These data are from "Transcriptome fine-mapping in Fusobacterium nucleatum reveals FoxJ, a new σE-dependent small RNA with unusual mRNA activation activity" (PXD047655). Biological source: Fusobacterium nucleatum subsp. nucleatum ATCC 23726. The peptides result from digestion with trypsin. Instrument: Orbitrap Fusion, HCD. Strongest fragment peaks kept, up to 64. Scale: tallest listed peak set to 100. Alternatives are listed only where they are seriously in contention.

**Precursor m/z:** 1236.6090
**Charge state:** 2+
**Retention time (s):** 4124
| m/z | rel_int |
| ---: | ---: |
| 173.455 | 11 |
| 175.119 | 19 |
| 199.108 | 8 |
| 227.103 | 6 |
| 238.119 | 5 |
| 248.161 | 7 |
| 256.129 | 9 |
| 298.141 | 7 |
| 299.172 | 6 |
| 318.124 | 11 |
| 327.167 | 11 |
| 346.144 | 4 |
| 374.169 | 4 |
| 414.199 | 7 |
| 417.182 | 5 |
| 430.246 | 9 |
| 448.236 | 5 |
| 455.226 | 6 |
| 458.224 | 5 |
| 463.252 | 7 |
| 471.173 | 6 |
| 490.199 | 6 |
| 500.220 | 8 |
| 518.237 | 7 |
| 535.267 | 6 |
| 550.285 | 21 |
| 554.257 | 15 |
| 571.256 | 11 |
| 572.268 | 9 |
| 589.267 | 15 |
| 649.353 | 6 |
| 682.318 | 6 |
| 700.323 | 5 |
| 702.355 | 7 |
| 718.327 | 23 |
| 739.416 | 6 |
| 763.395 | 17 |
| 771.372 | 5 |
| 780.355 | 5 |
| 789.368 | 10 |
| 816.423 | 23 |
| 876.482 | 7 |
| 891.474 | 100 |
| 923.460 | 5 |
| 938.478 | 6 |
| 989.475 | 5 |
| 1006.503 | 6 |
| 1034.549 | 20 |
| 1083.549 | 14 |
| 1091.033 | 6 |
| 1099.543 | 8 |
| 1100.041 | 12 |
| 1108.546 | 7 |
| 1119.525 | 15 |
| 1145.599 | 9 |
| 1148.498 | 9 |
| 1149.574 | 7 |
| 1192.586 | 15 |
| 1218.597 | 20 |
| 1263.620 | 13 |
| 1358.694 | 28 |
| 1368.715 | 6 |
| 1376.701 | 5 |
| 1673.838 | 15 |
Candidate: GAVPTGASGTPEAINN[Deamidated]GTINVSGSATK - 90%
Molecular formula: C102H170N30O41
Calculated monoisotopic mass: 2471.2140 Da
Precursor error: -4.3 ppm
Matched intensity: 28%
Bonds covered: 11 of 26
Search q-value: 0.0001
Protein's organism: Fusobacterium nucleatum
Residues whose order the peaks leave open: G1-T10, P11-A13, G17-T18, G23-A25, T26-K27
Interpreted peaks:
PTG-18 internal	238.119
y2	248.161
PTG internal	256.129
PEA internal	298.141
AIN internal	299.172
PTGA internal	327.167
AINN[Deamidated] internal	414.199
y5	463.252
y6	550.285
y7	649.353
y8	763.395
y9	876.482
y11	1034.549
y12	1149.574
y13	1263.620
y14-18	1358.694
y14	1376.701
y17	1673.838